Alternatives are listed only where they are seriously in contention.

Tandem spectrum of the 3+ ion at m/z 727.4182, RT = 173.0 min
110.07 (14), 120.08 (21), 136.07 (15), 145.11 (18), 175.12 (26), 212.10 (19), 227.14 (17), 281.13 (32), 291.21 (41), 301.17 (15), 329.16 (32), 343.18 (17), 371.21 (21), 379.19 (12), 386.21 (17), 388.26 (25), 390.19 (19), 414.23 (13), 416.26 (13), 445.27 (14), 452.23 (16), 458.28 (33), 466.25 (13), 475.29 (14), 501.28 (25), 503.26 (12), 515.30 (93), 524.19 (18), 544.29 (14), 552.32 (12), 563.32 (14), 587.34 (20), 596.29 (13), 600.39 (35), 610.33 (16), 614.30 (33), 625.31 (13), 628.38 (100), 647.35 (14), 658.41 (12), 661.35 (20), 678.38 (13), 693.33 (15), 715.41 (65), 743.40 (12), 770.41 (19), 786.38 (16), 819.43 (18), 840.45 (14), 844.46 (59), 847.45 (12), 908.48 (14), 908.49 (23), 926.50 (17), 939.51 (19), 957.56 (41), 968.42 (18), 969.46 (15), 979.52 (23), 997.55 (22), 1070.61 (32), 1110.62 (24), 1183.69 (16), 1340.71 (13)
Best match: (itraq4)-ALEGLPNSALLIEGAAILDR
Match probability: 0.99
Mods: an iTRAQ 4-plex tag on the N-terminus
Chemical formula: C94[13C]3H166N25[15N]O30
Theoretical neutral mass: 2179.2334 Da
Mass error: -0.3 ppm
Matched intensity: 42%
Source protein: Phosphoesterase (DN052_12190, A0A2W1KD48)
Taxon: Acidithiobacillus ferrooxidans
Observed mass: 2179.233 Da
Order not shown by the fragments: A1-E3, P6-S8, G14-A15, A16-D19
Marked peaks:
175.12 → y1
386.21 → y3-NH3
458.28 → b3
515.30 → b4
587.34 → y5
600.39 → a5
628.38 → b5
715.41 → y7
844.46 → y8
908.49 → b8-H2O
926.50 → b8
979.52 → b9-H2O
997.55 → b9
1070.61 → y10
1110.62 → b10
1183.69 → y11

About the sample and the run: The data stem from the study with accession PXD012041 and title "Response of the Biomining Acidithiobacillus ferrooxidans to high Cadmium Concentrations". The sample was taken from Acidithiobacillus ferrooxidans ATCC 53993. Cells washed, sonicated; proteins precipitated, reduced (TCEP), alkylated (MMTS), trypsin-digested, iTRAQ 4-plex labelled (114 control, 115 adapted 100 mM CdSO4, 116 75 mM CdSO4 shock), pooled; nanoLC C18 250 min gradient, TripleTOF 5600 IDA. The sample: strain: ATCC 53993; material: cells; itraq mix: control (114), adapted to 100 mM CdSO4 (115), 60 min shock in 75 mM CdSO4 (116). Proteolytic enzyme: trypsin. The instrument used was TripleTOF 5600.